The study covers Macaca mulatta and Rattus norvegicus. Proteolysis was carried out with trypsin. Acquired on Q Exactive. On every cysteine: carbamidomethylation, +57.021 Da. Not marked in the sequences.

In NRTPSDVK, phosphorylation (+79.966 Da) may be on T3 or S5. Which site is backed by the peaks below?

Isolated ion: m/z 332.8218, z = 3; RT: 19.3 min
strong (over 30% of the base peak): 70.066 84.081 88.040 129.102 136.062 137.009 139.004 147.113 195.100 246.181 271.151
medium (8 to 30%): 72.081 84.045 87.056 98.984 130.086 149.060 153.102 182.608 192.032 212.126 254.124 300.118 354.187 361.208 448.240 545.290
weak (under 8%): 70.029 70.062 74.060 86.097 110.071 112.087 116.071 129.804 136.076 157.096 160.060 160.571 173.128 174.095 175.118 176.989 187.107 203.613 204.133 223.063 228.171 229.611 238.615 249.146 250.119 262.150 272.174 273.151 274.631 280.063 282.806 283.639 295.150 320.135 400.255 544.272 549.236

T3, not S5, is consistent with y5 2+ at 273.151, y4 at 448.240 and y5 at 545.290. So it is T3: NRT(+79.97)PSDVK.

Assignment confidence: 99%
Marked peaks: 70.066 P immonium, 129.102 y1-H2O, 246.181 y2, 271.151 b2, 147.113 y1, 84.081 K-NH3 immonium, 88.040 D immonium, 448.240 y4, 130.086 y1-NH3, 72.081 V immonium, 354.187 b3-H3PO4, 361.208 y3, 87.056 a1, 545.290 y5, 254.124 b2-NH3, 300.118 PSD internal, 112.087 R-NH3 immonium, 273.151 y5 2+, 228.171 y2-H2O, 74.060 y1 2+